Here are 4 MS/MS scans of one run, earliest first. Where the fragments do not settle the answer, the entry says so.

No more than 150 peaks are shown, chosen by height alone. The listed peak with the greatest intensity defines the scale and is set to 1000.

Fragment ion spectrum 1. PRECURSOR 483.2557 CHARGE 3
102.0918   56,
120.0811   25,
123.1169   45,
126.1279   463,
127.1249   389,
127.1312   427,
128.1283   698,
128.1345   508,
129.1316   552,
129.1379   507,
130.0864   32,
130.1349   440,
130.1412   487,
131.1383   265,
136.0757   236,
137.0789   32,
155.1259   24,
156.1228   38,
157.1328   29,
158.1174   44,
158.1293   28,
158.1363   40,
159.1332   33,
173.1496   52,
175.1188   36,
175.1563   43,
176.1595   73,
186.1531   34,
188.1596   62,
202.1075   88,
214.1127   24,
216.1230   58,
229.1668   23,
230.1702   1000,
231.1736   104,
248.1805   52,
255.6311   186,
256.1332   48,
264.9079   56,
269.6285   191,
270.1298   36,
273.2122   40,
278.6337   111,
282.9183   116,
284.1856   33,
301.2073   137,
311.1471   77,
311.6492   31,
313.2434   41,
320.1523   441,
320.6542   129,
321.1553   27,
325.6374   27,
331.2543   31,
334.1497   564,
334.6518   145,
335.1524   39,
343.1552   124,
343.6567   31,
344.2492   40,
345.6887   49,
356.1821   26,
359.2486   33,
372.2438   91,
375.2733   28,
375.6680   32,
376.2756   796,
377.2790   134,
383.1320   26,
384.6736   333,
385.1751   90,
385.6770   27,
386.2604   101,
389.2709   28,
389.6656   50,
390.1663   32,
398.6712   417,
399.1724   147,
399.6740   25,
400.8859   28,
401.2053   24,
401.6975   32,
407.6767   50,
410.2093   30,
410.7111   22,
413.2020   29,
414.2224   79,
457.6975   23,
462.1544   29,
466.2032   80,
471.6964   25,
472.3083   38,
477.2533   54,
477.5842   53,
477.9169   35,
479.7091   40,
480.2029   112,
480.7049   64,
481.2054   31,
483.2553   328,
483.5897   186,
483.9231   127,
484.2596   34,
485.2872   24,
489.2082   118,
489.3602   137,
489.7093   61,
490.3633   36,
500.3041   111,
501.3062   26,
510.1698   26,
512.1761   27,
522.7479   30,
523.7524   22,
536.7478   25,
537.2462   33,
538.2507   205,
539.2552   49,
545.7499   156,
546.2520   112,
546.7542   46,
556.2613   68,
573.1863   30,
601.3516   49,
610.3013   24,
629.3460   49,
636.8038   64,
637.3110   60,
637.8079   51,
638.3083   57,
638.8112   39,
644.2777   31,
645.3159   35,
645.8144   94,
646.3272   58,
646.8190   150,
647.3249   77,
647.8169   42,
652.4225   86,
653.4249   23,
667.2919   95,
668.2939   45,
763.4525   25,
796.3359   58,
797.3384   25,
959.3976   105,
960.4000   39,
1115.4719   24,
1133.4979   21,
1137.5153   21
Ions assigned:
m/z 126.1279: tag reporter
m/z 127.1249: tag reporter
m/z 127.1312: tag reporter
m/z 128.1283: tag reporter
m/z 128.1345: tag reporter
m/z 129.1316: tag reporter
m/z 129.1379: tag reporter
m/z 130.1349: tag reporter
m/z 130.1412: tag reporter
m/z 131.1383: tag reporter
m/z 136.0757: imm Y
m/z 137.0789: imm Y isotope
m/z 230.1702: cleaved tag
m/z 231.1736: cleaved tag isotope
m/z 273.2122: a1
m/z 301.2073: b1
m/z 344.2492: a2
m/z 359.2486: y1-NH3
m/z 372.2438: b2
m/z 376.2756: y1
m/z 377.2790: y1 isotope
m/z 401.2053: y4-H2O 2+
m/z 401.6975: y4-NH3 2+
m/z 410.2093: y4 2+
m/z 410.7111: y4 2+ isotope
m/z 472.3083: a3
m/z 477.2533: precursor-H2O 3+
m/z 477.5842: precursor-H2O 3+ isotope
m/z 477.9169: precursor-H2O 3+ 2nd isotope
m/z 483.2553: precursor 3+
m/z 483.5897: precursor 3+ isotope
m/z 483.9231: precursor 3+ 2nd isotope
m/z 484.2596: precursor 3+ 3rd isotope
m/z 489.3602: y2
m/z 490.3633: y2 isotope
m/z 500.3041: b3
m/z 501.3062: b3 isotope
m/z 573.1863: internal EE[Cation:Ca]YI
m/z 601.3516: a4
m/z 629.3460: b4
m/z 652.4225: y3
m/z 653.4249: y3 isotope
m/z 796.3359: b5
m/z 797.3384: b5 isotope
m/z 959.3976: b6
m/z 960.4000: b6 isotope
Leading candidate: [TMT6plex]-AAQEEYIK[TMT6plex], carrying a calcium ion in place of two protons (+37.947 Da) at an undetermined site [fairly high, 90%]

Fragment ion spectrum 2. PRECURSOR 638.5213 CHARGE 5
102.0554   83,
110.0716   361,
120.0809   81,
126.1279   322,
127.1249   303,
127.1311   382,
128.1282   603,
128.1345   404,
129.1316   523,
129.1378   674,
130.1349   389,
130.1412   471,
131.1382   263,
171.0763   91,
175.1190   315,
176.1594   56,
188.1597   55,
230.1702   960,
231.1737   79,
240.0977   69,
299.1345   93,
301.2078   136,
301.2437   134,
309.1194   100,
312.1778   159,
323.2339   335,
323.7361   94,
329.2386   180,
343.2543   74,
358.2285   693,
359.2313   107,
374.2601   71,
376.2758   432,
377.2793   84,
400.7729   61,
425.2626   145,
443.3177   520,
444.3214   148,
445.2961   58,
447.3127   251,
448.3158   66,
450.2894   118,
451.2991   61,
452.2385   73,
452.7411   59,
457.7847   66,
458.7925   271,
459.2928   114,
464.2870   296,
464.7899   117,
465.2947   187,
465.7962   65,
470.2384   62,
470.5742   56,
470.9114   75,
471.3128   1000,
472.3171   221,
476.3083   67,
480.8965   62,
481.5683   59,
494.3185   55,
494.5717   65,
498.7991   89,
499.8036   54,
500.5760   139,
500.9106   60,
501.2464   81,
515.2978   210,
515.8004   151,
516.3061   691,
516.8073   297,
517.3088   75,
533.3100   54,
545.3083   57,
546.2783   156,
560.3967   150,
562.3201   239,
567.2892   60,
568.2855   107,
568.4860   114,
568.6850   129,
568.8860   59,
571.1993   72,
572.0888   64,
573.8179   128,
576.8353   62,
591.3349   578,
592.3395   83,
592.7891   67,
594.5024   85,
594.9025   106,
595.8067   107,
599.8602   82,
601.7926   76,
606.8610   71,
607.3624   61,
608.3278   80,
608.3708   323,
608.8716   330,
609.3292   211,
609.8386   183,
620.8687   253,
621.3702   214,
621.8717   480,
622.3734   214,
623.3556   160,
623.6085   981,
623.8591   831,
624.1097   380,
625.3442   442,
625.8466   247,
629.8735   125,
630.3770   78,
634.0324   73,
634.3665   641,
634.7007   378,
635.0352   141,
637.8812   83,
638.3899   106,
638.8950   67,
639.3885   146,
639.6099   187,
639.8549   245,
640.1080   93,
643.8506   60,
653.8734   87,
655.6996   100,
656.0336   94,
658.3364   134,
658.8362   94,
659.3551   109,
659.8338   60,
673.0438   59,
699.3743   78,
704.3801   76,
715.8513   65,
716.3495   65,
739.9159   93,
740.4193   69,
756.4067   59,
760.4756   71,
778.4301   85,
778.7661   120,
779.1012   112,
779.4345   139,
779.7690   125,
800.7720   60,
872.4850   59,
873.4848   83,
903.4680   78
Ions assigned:
m/z 102.0554: imm E
m/z 110.0716: imm H
m/z 120.0809: imm F
m/z 126.1279: tag reporter
m/z 127.1249: tag reporter
m/z 127.1311: tag reporter
m/z 128.1282: tag reporter
m/z 128.1345: tag reporter
m/z 129.1316: tag reporter
m/z 129.1378: tag reporter
m/z 130.1349: tag reporter
m/z 130.1412: tag reporter
m/z 131.1382: tag reporter
m/z 175.1190: y1
m/z 230.1702: cleaved tag
m/z 231.1737: cleaved tag isotope
m/z 312.1778: y2
m/z 343.2543: b1
m/z 425.2626: y3
m/z 452.2385: y7 2+
m/z 452.7411: y7 2+ isotope
m/z 562.3201: y4
m/z 567.2892: y9 2+
m/z 601.7926: y10-H2O 2+
m/z 658.3364: y11-H2O 2+
m/z 658.8362: y11-H2O 2+ isotope
m/z 699.3743: y5
m/z 715.8513: y12-H2O 2+
m/z 716.3495: y12-H2O 2+ isotope
m/z 756.4067: y6
m/z 903.4680: y7
Leading candidate: [TMT6plex]-LGNWNNNAGIPGSSEDLSTEFGHHIHR [low, 50%]

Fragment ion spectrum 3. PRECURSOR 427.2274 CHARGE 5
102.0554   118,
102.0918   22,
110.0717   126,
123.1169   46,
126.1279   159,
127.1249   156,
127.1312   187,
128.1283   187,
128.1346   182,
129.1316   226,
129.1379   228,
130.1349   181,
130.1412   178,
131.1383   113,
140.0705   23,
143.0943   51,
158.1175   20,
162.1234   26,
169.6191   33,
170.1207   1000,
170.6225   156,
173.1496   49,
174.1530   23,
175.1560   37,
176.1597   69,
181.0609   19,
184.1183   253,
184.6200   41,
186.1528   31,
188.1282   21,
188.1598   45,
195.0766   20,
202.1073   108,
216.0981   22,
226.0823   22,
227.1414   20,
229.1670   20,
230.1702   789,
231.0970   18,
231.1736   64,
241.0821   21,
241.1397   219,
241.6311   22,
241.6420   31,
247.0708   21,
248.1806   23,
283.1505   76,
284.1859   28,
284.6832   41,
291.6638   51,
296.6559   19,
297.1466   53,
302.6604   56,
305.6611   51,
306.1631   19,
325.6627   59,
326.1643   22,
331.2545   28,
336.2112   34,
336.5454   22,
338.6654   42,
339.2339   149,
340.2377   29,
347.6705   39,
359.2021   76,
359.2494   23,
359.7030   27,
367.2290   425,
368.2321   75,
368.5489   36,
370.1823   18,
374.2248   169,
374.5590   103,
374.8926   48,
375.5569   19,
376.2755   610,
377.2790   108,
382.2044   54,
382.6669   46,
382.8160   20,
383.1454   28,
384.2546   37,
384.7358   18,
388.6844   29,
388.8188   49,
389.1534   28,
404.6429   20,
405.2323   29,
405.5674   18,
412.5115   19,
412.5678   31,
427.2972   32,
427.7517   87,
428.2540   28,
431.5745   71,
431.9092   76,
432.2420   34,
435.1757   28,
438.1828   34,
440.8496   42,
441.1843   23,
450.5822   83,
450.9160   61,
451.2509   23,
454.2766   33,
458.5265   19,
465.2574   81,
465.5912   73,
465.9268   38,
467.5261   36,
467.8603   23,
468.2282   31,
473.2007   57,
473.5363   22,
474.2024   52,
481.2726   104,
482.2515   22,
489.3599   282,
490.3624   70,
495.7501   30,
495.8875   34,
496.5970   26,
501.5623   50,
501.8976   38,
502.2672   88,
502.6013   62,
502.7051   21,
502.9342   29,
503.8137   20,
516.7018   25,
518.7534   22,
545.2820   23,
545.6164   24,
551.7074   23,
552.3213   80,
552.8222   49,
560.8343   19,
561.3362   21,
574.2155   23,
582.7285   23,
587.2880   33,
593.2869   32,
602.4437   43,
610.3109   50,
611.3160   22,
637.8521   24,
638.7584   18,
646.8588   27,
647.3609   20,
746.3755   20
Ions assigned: none made
Leading candidate: unidentified

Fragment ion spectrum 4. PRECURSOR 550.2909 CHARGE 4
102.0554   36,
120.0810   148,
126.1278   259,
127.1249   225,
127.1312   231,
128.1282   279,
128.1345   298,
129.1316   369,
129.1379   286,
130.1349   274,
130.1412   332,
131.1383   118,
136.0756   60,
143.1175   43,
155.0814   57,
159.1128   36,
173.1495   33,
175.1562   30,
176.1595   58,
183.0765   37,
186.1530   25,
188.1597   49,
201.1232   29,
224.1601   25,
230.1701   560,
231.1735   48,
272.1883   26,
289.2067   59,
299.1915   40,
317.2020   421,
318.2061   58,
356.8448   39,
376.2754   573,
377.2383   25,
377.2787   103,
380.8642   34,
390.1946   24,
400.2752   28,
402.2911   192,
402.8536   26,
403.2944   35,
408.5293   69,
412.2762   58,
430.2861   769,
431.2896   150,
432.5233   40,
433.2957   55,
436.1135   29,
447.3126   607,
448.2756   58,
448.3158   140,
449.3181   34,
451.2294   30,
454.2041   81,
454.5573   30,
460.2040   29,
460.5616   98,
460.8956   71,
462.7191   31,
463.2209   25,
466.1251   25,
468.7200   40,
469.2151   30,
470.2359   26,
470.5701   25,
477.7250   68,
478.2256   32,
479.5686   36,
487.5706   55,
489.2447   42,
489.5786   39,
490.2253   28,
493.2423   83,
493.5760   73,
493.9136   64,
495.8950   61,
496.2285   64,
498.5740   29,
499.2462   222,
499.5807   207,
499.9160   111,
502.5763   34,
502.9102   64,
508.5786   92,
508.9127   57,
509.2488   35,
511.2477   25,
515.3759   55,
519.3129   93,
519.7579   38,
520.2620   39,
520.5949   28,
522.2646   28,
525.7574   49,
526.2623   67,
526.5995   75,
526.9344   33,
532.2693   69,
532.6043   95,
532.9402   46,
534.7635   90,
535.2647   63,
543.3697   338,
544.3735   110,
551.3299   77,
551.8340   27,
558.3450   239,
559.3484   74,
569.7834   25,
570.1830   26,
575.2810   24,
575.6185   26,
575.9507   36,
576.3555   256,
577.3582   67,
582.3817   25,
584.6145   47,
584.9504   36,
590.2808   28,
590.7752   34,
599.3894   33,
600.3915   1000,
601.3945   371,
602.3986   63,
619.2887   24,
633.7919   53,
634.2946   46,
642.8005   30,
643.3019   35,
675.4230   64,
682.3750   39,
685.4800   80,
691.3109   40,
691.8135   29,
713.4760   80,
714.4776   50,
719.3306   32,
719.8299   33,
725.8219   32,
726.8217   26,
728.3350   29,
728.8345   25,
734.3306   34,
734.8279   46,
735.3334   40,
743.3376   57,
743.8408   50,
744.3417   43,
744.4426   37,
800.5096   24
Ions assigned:
m/z 102.0554: imm E
m/z 126.1278: tag reporter
m/z 127.1249: tag reporter
m/z 127.1312: tag reporter
m/z 128.1282: tag reporter
m/z 128.1345: tag reporter
m/z 129.1316: tag reporter
m/z 129.1379: tag reporter
m/z 130.1349: tag reporter
m/z 130.1412: tag reporter
m/z 131.1383: tag reporter
m/z 201.1232: internal LS
m/z 224.1601: y2 2+
m/z 230.1701: cleaved tag
m/z 231.1735: cleaved tag isotope
m/z 289.2067: a1
m/z 317.2020: b1
m/z 318.2061: b1 isotope
m/z 376.2754: y1
m/z 377.2787: y1 isotope
m/z 402.2911: a2
m/z 403.2944: a2 isotope
m/z 412.2762: b2-H2O
m/z 430.2861: b2
m/z 431.2896: b2 isotope
m/z 436.1135: internal E[Cation:Ca]PNG
m/z 447.3126: y2
m/z 448.3158: y2 isotope
m/z 449.3181: y2 2nd isotope
m/z 466.1251: internal NSE[Cation:Ca]P
m/z 515.3759: a3
m/z 543.3697: b3
m/z 544.3735: b3 isotope
m/z 558.3450: y3-H2O
m/z 559.3484: y3-H2O isotope
m/z 576.3555: y3
m/z 577.3582: y3 isotope
m/z 582.3817: b4-H2O
m/z 590.2808: y9-H2O 2+
m/z 590.7752: y9-NH3 2+
m/z 600.3915: b4
m/z 601.3945: b4 isotope
m/z 602.3986: b4 2nd isotope
m/z 633.7919: y10-H2O 2+
m/z 634.2946: y10-H2O 2+ isotope
m/z 642.8005: y10 2+
m/z 643.3019: y10 2+ isotope
m/z 675.4230: y4
m/z 685.4800: a5
m/z 691.3109: y11-NH3 2+
m/z 691.8135: y11-NH3 2+ isotope
m/z 713.4760: b5
m/z 714.4776: b5 isotope
m/z 734.3306: y12-H2O 2+
m/z 734.8279: y12-NH3 2+
m/z 735.3334: y12-NH3 2+ isotope
m/z 743.3376: y12 2+
m/z 743.8408: y12 2+ isotope
m/z 744.3417: y12 2+ 2nd isotope
m/z 744.4426: y5-H2O
m/z 800.5096: b6
Leading candidate: [TMT6plex]-SLLGLSNSEPNGSVEAK[TMT6plex] with a calcium ion in place of two protons (+37.947 Da); the site is not settled [fairly high, 90%]

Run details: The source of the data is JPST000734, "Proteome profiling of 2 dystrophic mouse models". Species sampled: Mus musculus. The peptides result from digestion with trypsin. Fragmentation by HCD; spectra measured on Q Exactive.